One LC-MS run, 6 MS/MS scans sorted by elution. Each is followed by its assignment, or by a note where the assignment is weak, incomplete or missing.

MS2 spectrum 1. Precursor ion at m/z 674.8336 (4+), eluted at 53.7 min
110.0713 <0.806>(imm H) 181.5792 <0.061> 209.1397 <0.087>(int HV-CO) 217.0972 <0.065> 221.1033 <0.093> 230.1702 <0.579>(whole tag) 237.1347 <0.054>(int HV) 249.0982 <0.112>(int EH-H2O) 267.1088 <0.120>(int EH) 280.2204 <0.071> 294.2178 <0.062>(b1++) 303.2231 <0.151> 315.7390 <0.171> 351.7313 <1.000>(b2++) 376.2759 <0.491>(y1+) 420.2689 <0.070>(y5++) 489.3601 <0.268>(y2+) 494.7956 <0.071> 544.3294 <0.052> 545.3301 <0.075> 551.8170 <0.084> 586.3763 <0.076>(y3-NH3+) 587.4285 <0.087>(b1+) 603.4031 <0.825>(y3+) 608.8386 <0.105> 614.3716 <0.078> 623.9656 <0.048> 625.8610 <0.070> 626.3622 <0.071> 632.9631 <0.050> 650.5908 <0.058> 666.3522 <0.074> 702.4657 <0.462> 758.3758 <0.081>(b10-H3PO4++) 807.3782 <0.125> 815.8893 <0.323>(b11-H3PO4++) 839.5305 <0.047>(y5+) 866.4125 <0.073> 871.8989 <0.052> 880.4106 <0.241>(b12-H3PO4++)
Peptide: [+229.1629]-K[+229.1629]N[+0.9840]GT[+79.9663]QNNDSDDEHVNLK[+229.1629]
Confidence in the match: fair
Other candidates: none

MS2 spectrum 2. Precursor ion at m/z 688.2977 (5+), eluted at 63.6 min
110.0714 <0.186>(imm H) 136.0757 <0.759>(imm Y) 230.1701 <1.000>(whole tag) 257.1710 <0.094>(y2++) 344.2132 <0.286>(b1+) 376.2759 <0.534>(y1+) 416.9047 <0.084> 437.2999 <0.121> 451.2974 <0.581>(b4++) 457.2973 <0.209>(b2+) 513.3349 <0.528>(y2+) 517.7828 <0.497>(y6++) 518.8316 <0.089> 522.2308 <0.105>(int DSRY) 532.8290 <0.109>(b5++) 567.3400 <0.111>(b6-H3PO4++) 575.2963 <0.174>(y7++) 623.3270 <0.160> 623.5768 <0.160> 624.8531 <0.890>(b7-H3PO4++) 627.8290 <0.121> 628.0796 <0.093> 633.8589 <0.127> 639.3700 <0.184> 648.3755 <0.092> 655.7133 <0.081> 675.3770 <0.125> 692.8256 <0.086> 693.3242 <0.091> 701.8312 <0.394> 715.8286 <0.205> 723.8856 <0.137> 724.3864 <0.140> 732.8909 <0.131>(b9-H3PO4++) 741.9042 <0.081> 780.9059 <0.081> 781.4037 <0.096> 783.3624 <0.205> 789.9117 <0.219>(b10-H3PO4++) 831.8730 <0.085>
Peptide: [+229.1629]-NISK[+229.1629]YS[+79.9663]DESNYS[+79.9663]S[+79.9663]DDSRYDHK[+229.1629]
Confidence in the match: speculative
Other candidates: [+229.1629]-NISK[+229.1629]YS[+79.9663]DESNY[+79.9663]SS[+79.9663]DDSRYDHK[+229.1629] - speculative; [+229.1629]-NISK[+229.1629]YS[+79.9663]DESNY[+79.9663]S[+79.9663]SDDSRYDHK[+229.1629] - speculative; [+229.1629]-NISK[+229.1629]YSDES[+79.9663]NYS[+79.9663]S[+79.9663]DDSRYDHK[+229.1629] - speculative
The fragments leave the site open.

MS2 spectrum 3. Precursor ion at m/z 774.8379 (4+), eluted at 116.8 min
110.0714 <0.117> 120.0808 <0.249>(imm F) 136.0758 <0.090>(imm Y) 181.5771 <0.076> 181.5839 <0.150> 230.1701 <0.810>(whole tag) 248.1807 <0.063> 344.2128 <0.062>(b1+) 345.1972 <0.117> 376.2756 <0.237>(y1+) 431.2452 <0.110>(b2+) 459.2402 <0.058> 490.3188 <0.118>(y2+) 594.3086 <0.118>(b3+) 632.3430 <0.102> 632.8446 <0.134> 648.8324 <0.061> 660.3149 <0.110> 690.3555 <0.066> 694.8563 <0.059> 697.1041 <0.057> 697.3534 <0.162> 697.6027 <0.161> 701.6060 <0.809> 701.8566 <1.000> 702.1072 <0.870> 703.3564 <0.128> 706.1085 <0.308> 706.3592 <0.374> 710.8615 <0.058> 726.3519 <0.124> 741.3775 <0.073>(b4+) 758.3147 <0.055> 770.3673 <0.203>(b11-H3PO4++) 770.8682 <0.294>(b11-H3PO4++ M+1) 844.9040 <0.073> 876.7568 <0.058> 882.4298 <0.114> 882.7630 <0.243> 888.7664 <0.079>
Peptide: [+229.1629]-NSYFS[+79.9663]REISEDFFAS[+79.9663]NS[+79.9663]RNK[+229.1629]
Confidence in the match: tentative
Other candidates: [+229.1629]-NSYFSREIS[+79.9663]EDFFAS[+79.9663]NS[+79.9663]RNK[+229.1629] - speculative
The fragments leave the site open.

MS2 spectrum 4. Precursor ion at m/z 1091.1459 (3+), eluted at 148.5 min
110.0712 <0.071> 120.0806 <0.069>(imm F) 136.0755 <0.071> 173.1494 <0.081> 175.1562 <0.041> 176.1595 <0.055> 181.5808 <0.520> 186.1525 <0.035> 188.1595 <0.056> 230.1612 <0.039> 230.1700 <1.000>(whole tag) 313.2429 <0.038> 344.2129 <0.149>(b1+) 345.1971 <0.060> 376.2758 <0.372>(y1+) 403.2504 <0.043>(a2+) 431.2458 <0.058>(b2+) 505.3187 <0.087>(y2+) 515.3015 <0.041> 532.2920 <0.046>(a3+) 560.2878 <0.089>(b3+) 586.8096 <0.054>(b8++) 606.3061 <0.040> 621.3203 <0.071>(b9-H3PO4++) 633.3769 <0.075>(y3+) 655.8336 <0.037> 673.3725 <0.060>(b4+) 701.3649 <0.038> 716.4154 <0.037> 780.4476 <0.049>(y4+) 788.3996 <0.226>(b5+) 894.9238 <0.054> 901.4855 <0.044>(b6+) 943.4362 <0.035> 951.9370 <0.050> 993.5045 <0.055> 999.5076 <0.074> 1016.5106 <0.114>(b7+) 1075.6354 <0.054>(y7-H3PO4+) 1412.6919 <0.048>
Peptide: [+229.1629]-NSELDIDRS[+79.9663]S[+79.9663]FNTDDLS[+79.9663]LFQEK[+229.1629]
Confidence in the match: tentative
Other candidates: [+229.1629]-NSELDIDRS[+79.9663]SFNT[+79.9663]DDLS[+79.9663]LFQEK[+229.1629] - tentative
The fragments leave the site open.
Taxon: Plasmodium falciparum

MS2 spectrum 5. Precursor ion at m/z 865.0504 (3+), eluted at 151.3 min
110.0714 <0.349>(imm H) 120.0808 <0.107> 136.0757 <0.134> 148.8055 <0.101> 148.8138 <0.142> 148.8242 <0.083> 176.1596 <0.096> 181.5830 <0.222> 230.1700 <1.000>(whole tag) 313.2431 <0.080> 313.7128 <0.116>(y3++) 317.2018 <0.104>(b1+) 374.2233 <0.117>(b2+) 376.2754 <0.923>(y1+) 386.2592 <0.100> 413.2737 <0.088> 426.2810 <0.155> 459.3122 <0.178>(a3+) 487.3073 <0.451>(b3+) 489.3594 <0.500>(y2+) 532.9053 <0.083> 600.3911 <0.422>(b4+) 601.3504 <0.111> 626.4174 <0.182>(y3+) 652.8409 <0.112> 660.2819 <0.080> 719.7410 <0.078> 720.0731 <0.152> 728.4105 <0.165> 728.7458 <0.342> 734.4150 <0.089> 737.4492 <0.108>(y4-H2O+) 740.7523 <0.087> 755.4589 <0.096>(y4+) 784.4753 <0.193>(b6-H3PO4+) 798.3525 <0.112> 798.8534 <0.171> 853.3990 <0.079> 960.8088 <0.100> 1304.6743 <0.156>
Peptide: [+229.1629]-SGILTT[+79.9663]LS[+79.9663]S[+79.9663]LS[+79.9663]NDEHIK[+229.1629]
Confidence in the match: tentative
Other candidates: [+229.1629]-SGILT[+79.9663]TLS[+79.9663]S[+79.9663]LS[+79.9663]NDEHIK[+229.1629] - speculative
The fragments leave the site open.
Taxon: Plasmodium falciparum

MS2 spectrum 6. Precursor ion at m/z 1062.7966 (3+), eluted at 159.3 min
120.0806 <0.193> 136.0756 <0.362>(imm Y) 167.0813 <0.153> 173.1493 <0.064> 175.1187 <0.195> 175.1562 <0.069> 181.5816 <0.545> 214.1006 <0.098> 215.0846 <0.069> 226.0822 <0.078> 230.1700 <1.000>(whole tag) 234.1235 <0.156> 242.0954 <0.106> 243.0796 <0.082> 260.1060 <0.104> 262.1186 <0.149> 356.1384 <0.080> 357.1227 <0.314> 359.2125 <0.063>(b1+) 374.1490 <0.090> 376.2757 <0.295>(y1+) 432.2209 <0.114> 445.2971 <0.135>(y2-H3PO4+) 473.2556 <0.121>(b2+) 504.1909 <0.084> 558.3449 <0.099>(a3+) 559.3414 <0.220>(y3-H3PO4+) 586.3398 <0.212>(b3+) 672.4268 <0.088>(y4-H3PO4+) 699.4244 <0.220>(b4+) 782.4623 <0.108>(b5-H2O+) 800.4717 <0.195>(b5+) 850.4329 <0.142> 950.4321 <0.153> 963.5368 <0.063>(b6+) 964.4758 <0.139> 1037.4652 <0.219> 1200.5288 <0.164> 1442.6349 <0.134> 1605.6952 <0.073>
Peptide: [+229.1629]-ENLLTYENEYINNS[+79.9663]S[+79.9663]NEINS[+79.9663]K[+229.1629]
Confidence in the match: speculative
Other candidates: [+229.1629]-ENLLTYENEY[+79.9663]INNS[+79.9663]SNEINS[+79.9663]K[+229.1629] - speculative; [+229.1629]-ENLLTYENEY[+79.9663]INNSS[+79.9663]NEINS[+79.9663]K[+229.1629] - speculative
The fragments leave the site open.
Taxon: Plasmodium falciparum

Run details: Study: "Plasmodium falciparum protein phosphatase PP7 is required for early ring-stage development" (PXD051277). The biological source of the sample is Plasmodium falciparum 3D7. The study examines the role of the calcium-dependent phosphatase PP7 in asexual blood-stage Plasmodium falciparum using a rapamycin-inducible DiCre gene disruption line. Schizonts from vehicle (DMSO) and rapamycin-treated PP7-HA:loxP parasites (five replicates each) were pooled into one TMT10plex set for phosphoproteomics, so each run mixes both conditions. Saponin-lysed schizont pellets, urea lysis, LysC/trypsin digestion, TMT10plex labelling and pooling, SMOAC (TiO2 then Fe-NTA) phosphopeptide enrichment, basic reversed-phase fractionation; Orbitrap Eclipse with HCD MS2 or SPS-MS3 acquisition. The sample: strain: 3D7 DiCre PP7-HA:loxP; material: schizonts (saponin-lysed parasite pellet); medium: RPMI 1640 with Albumax II in human erythrocytes; extract: SMOAC phosphopeptide enrichment, basic reversed-phase fractionation; tmt channels: vehicle (DMSO) vs rapamycin-induced PP7 disruption, 5 each; fraction: fraction 4. For digestion, trypsin was used. Spectra were recorded on Orbitrap Eclipse using HCD fragmentation.